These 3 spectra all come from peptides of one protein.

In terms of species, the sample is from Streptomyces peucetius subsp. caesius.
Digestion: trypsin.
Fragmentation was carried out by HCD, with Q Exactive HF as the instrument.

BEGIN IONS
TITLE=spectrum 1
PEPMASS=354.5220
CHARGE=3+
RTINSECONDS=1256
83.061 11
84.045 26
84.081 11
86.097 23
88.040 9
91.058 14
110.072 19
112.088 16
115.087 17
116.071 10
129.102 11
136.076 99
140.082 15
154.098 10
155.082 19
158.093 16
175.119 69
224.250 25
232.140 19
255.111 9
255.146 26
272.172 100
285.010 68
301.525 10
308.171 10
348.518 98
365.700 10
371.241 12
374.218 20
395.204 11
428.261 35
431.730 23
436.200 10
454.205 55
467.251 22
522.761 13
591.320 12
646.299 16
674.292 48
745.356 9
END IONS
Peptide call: QADRYGVPR (very high, 99%)
Assigned peaks:
immonium Q-NH3 84.05
immonium D 88.04
immonium R-NH3 112.09
immonium Y 136.08
y1-NH3 158.09
y1 175.12
y2-NH3 255.15
y2 272.17
prec-H2O 3+ 348.52
y6-NH3 2+ 365.70
y3 371.24
y6 2+ 374.22
y4 428.26
y7 2+ 431.73
b4-NH3 454.21
y8 2+ 467.25
y5 591.32
b6-NH3 674.29

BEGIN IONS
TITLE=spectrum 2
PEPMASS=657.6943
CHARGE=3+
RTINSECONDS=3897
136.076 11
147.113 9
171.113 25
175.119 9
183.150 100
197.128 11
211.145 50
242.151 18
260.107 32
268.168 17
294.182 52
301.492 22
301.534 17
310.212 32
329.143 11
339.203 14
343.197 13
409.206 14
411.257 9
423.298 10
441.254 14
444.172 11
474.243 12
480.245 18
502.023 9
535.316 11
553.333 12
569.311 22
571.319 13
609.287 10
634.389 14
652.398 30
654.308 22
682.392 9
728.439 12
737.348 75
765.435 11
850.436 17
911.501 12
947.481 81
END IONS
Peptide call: LGATPIVMQLPIGAEADFK (very high, 99%)
Assigned peaks:
y1 147.11
b2 171.11
internal-PI-CO 183.15
internal-PI 211.15
b3 242.15
internal-MQ 260.11
internal-PIG 268.17
y2 294.18
internal-PIV 310.21
internal-GAEA 329.14
internal-QLP 339.20
b4 343.20
y3 409.21
internal-TPIV 411.26
internal-PIVM 441.25
y9 2+ 474.24
y4 480.25
b6-H2O 535.32
b6 553.33
internal-PIVMQ 569.31
y5 609.29
b7-H2O 634.39
b7 652.40
internal-PIVMQL 682.39
y7 737.35
b8-H2O 765.44
y8 850.44
b9 911.50
y9 947.48

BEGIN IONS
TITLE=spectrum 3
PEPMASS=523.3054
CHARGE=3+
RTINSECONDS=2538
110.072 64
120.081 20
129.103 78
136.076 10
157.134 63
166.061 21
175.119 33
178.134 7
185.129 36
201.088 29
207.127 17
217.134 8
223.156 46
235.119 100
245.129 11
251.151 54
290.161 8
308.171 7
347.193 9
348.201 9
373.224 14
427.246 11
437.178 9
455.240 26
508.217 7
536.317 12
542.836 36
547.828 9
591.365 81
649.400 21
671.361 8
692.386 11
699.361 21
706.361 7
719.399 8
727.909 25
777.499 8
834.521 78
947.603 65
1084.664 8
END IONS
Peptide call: IASDPHLGKLTFIR (very high, 99%)
Assigned peaks:
immonium H 110.07
immonium F 120.08
a2 157.13
y1 175.12
b2 185.13
internal-PH 235.12
internal-PHL 348.20
internal-SDPH 437.18
y4 536.32
y9 2+ 542.84
y10 2+ 591.37
y5 649.40
y12 2+ 692.39
y13-NH3 2+ 719.40
y13 2+ 727.91
y6 777.50
y7 834.52
y8 947.60
y9 1084.66
Apparently also in the isolation window: HLGFPFKEA (2+), giving b2 251.15, b3 308.17, y3 347.19, b4 455.24, b6 699.36

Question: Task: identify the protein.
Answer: Elongation factor G (fusA, A0ABY6IAE1).

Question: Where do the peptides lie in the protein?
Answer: QADRYGVPR (127-135), LGATPIVMQLPIGAEADFK (160-178), IASDPHLGKLTFIR (329-342).

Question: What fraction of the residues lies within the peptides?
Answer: covered=42; length=708 residues; coverage=6%